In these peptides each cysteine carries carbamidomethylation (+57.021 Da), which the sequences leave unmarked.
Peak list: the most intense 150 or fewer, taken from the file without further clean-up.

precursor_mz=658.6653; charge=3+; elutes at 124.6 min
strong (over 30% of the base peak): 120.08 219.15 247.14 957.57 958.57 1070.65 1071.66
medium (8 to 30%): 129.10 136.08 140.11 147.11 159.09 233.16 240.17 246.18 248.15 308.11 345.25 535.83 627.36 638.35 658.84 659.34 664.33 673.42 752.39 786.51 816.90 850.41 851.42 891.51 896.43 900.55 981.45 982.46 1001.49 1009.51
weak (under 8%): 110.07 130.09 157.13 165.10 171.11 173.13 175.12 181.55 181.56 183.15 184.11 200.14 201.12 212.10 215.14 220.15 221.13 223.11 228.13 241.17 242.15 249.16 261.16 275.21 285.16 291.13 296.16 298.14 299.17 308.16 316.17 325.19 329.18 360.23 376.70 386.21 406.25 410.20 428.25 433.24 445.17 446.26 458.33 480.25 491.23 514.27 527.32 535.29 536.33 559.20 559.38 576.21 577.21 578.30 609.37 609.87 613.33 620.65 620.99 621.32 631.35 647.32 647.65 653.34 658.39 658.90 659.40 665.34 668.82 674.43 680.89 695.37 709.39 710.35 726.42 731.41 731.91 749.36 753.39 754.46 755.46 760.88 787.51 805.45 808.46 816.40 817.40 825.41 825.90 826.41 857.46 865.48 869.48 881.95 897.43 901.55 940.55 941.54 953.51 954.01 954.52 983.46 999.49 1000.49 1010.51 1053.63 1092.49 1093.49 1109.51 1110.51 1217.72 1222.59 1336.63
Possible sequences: {"NPIEK[+56.0262]NLQMWEEMKK": "probable"}
PTMs: propionylation on K5; Intensity explained: 23%; Backbone bonds with an ion: 14 of 14; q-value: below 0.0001; Protein: Bifunctional glutamate/proline--tRNA ligase (EPRS1, P07814); Taxon: Homo sapiens; Stretches of unproven order: none
Fragment matches: y1-H2O at 129.10, y1-NH3 at 130.09, y1 at 147.11, immonium W at 159.09, a2 at 184.11, b2 at 212.10, y2 at 275.21, b3-NH3 at 308.16, b3 at 325.19, b6^2 at 376.70, y3 at 406.25, b7^2 at 433.24, internal WEE at 445.17, y7^2 at 491.23, y4 at 535.29, internal MWEE at 576.21, y14^3 at 620.65, y14^3 iso1 at 620.99, y14^3 iso2 at 621.32, b5 at 638.35, y5 at 664.33, y5 iso1 at 665.34, y10^2 at 668.82, b6 at 752.39, b6 iso1 at 753.39, y11^2 at 760.88, y12-H2O^2 at 816.40, y12-H2O^2 iso1 at 816.90, y12-H2O^2 iso2 at 817.40, y12^2 at 825.41, y12^2 iso1 at 825.90, y12^2 iso2 at 826.41, y6 at 850.41, y6 iso1 at 851.42, b7 at 865.48, y13^2 at 881.95, y7 at 981.45, y7 iso1 at 982.46, y7 iso2 at 983.46, y8-NH3 at 1092.49, y8-NH3 iso1 at 1093.49, y8 at 1109.51, y8 iso1 at 1110.51, y9 at 1222.59, y10 at 1336.63

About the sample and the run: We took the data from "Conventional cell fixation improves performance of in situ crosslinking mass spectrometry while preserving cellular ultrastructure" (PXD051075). The study's record names Escherichia coli and Homo sapiens. Sample conditions: strain: A549; material: cells; treatment: 4% formaldehyde fixation; dose: 1 mM labeling reagent; time: 30 min labeling; medium: Ham's F-12K with 10% FBS. Digestion protease: trypsin. Instrument used: Orbitrap Eclipse. Fragmentation used: HCD.